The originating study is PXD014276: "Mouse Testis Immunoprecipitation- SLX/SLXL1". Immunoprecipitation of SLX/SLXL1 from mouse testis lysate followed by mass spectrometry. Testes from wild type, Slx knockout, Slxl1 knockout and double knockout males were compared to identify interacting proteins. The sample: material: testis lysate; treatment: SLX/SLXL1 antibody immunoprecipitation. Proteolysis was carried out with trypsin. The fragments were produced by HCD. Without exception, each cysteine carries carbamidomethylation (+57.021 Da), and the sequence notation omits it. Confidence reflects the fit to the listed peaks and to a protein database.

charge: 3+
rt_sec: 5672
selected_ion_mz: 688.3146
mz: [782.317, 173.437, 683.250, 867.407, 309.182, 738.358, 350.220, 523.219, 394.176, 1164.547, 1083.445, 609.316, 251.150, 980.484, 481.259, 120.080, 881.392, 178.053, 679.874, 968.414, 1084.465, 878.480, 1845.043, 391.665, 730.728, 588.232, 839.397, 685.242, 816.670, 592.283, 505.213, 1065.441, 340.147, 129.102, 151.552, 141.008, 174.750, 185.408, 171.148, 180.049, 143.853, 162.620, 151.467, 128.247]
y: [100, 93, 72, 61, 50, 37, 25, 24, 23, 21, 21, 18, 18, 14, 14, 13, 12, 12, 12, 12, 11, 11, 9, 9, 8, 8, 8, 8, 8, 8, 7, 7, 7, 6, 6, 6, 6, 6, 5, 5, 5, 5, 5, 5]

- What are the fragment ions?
  394.176 (y3) | 523.219 (y4) | 683.250 (y5) | 782.317 (y6) | 391.665 (y6^2) | 881.392 (y7) | 968.414 (y8) | 1083.445 (y9) | 251.150 (b2) | 350.220 (b3) | 481.259 (b4) | 609.316 (b5) | 738.358 (b6) | 867.407 (b7) | 980.484 (b8) | 129.102 (y1-H2O) | 505.213 (y4-H2O) | 1065.441 (y9-H2O) | 1164.547 (b10-H2O)

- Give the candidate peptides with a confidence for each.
  LHVMQEELDSVVCECSK - 0.99

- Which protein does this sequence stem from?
  Testis-expressed protein 9 (Tex9, Q9D845), residues 197 to 213.

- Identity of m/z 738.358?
  Identity of m/z 738.358: b6 - the first 6 residues (LHVMQE), charge 1+.

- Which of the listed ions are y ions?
  y3, y4, y5, y6, y7, y8 and y9.